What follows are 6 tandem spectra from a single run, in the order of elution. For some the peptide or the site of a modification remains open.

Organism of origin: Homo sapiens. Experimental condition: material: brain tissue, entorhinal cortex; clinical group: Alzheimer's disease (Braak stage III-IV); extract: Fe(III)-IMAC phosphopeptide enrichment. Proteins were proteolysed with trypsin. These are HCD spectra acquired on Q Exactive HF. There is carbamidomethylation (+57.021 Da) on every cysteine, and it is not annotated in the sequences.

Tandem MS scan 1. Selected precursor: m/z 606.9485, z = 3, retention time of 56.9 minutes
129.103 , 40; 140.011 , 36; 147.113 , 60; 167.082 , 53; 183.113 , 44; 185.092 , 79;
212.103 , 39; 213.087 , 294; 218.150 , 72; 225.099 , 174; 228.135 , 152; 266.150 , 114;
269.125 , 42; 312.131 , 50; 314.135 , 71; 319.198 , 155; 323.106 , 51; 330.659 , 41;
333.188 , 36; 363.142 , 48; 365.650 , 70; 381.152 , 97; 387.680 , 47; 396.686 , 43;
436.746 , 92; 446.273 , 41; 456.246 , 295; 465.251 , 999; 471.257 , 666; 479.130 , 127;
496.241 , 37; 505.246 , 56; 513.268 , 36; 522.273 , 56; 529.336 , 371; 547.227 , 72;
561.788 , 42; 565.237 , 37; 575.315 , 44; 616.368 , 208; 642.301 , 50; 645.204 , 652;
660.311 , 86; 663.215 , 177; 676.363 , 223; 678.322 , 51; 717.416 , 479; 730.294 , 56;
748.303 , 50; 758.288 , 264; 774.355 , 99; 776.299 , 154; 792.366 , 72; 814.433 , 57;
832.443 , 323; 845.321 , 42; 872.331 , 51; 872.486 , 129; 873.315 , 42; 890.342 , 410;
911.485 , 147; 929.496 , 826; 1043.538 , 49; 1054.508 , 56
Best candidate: SHSS(ph)PSLNPDTSPITAK
How sure: near certain, 98%
Explained intensity: 76% | Source protein: PH and SEC7 domain-containing protein 3 (PSD3, Q9NYI0)
Peak identities: y1-H2O 129.103 | y1 147.113 | internal-PS-H2O 167.082 | internal-PS 185.092 | internal-NP 212.103 | internal-PD 213.087 | y2 218.150 | b2 225.099 | internal-LN 228.135 | b3 312.131 | internal-PDT 314.135 | y3 319.198 | b6-H2O++ 323.106 | b4-H3PO4 381.152 | b8-H3PO4++ 396.686 | y9-H2O++ 456.246 | y9++ 465.251 | b4 479.130 | y10-H2O++ 513.268 | y10++ 522.273 | y5 529.336 | b6-H3PO4 565.237 | y6 616.368 | b6-H2O 645.204 | b6 663.215 | b7-H3PO4 678.322 | y7 717.416 | a7 748.303 | b7-H2O 758.288 | b7 776.299 | b8-H3PO4 792.366 | y8-H2O 814.433 | y8 832.443 | b8-H2O 872.331 | b8-NH3 873.315 | b8 890.342 | y9-H2O 911.485 | y9 929.496 | y10 1043.538

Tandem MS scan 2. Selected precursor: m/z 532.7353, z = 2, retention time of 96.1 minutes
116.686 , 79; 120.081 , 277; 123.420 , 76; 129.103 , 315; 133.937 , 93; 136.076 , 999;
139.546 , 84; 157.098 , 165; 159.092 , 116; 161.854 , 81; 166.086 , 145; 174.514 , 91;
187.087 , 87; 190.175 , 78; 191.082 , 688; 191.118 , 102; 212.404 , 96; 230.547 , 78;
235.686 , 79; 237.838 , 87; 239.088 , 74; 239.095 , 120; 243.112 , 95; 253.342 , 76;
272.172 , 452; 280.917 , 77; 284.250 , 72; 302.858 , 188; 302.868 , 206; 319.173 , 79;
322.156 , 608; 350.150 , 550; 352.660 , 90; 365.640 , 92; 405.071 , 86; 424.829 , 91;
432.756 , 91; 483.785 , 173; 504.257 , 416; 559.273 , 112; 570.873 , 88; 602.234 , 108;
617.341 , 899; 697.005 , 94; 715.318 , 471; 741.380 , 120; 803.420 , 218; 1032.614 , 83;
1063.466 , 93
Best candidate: YWIYS(ph)PR
How sure: long shot, 35%
Competing matches: anything else (likely, 65%)
Peak identities: imm. Y 136.076 | imm. W 159.092 | y2 272.172 | a2 322.156 | b2 350.150 | y4-H3PO4 504.257 | y4 602.234 | y5-H3PO4 617.341 | y5 715.318 | y6-H3PO4 803.420

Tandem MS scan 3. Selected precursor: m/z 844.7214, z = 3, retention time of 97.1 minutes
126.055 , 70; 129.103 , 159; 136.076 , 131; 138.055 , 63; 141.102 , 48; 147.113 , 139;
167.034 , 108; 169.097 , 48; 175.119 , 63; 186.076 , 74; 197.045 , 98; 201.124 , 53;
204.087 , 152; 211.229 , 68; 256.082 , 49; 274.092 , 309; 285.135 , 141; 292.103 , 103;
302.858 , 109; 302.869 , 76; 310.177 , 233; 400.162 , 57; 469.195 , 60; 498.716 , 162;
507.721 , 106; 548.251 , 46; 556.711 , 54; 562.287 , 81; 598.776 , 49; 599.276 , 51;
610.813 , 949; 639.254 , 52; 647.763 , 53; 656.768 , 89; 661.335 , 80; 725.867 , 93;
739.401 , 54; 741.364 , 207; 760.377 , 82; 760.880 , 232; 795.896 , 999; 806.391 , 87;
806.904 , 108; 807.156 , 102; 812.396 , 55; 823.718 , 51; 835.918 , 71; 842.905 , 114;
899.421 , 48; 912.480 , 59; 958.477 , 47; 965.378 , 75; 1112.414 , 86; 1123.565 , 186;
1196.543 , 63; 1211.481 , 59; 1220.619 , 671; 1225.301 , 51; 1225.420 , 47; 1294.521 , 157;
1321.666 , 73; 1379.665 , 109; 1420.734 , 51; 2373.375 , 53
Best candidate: FHDTSS(ph)PLM(ox)VTPPSAEAHWAVR
How sure: toss-up, 60%
Competing matches: FHDTS(ph)SPLM(ox)VTPPSAEAHWAVR (long shot, 20%); FHDT(ph)SSPLM(ox)VTPPSAEAHWAVR (long shot, 10%)
These differ only in where the modification sits.
Source protein: Epidermal growth factor receptor substrate 15-like 1 (EPS15L1, Q9UBC2)
Peak identities for the first candidate: y1 175.119 | b2 285.135 | b3 400.162 | b9-H3PO4++ 507.721 | b9++ 556.711 | y10++ 562.287 | y11++ 610.813 | b11-H2O++ 647.763 | b11++ 656.768 | y12++ 661.335 | y6 739.401 | b8 965.378 | b9 1112.414 | y10 1123.565 | b10 1211.481 | y11 1220.619 | b11-H2O 1294.521 | y12 1321.666 | y13 1420.734

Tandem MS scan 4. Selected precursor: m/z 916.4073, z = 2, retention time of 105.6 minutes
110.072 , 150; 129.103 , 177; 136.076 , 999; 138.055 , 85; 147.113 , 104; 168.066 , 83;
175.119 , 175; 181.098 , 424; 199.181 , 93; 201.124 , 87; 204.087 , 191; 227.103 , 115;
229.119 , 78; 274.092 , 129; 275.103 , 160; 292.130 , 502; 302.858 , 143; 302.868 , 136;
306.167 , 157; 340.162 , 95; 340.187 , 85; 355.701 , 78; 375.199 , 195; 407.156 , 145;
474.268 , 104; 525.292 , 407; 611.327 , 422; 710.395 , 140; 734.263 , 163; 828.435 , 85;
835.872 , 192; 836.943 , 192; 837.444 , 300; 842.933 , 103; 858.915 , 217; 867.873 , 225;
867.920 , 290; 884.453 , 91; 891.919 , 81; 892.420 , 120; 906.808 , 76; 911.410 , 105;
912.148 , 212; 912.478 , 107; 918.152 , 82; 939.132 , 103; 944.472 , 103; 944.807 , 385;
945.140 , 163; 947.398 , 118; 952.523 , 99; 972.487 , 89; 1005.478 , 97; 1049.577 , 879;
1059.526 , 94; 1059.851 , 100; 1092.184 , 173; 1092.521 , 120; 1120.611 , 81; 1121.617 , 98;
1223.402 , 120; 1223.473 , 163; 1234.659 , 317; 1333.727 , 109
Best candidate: no reliable match

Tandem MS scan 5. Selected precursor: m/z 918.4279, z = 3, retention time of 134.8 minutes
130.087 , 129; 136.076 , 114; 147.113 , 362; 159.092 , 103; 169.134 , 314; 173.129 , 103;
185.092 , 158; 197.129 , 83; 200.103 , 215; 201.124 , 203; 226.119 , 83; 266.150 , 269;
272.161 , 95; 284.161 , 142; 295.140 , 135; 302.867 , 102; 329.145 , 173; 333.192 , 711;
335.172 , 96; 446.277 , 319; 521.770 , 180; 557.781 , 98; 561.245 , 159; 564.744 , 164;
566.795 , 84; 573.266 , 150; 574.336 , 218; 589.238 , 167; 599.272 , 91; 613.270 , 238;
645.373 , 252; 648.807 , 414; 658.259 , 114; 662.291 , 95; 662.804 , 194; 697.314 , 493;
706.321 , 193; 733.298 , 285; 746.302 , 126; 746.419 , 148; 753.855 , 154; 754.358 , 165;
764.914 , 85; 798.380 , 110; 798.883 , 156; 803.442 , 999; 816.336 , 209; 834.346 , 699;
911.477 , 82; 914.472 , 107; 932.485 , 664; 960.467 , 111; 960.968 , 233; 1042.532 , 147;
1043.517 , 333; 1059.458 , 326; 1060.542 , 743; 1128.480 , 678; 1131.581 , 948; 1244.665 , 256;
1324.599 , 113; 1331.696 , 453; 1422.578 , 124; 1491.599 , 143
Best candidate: SPSGPFCTPQS(ph)PVSLAQEGTAQIWK
How sure: near certain, 98%
Explained intensity: 78% | Source protein: Regulator of G-protein signaling 12 (RGS12, O14924)
Peak identities: y1-NH3 130.087 | y1 147.113 | imm. W 159.092 | internal-PV-CO 169.134 | internal-SL-CO 173.129 | b2 185.092 | internal-PV 197.129 | internal-AQ 200.103 | internal-SL 201.124 | internal-PQ 226.119 | internal-PVS-H2O 266.150 | internal-SLA 272.161 | internal-PVS 284.161 | b4 329.145 | y2 333.192 | y3 446.277 | y9-H2O++ 521.770 | y10-NH3++ 557.781 | b6 573.266 | y4 574.336 | internal-PQS(ph)PV 589.238 | y5 645.373 | b7 733.298 | y6 746.419 | y7 803.442 | b8-H2O 816.336 | b8 834.346 | y17-H3PO4++ 911.477 | y8-H2O 914.472 | y8 932.485 | y17++ 960.467 | y17++ isotope 960.968 | y9-H2O 1042.532 | y9-NH3 1043.517 | b10 1059.458 | y9 1060.542 | b11-H3PO4 1128.480 | y10 1131.581 | y11 1244.665 | b13-H3PO4 1324.599 | y12 1331.696 | b13 1422.578 | b14-H2O 1491.599

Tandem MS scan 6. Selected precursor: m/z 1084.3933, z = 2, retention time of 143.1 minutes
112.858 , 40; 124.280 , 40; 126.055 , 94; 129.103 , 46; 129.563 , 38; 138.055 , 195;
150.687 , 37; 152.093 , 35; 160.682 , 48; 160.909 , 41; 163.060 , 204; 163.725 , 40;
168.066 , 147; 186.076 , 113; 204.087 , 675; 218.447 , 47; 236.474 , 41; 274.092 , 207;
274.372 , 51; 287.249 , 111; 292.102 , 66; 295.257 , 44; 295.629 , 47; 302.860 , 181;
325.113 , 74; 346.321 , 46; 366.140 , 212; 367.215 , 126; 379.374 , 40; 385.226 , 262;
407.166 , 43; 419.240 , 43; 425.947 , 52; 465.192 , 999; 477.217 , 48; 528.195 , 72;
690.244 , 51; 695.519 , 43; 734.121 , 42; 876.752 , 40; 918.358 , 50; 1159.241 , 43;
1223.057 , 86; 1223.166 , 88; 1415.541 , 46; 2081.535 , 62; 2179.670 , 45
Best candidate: KEDMFKDNFDEMDT(ph)S(ph)R
How sure: toss-up, 55%
Competing matches: anything else (toss-up, 45%)
Peak identities: none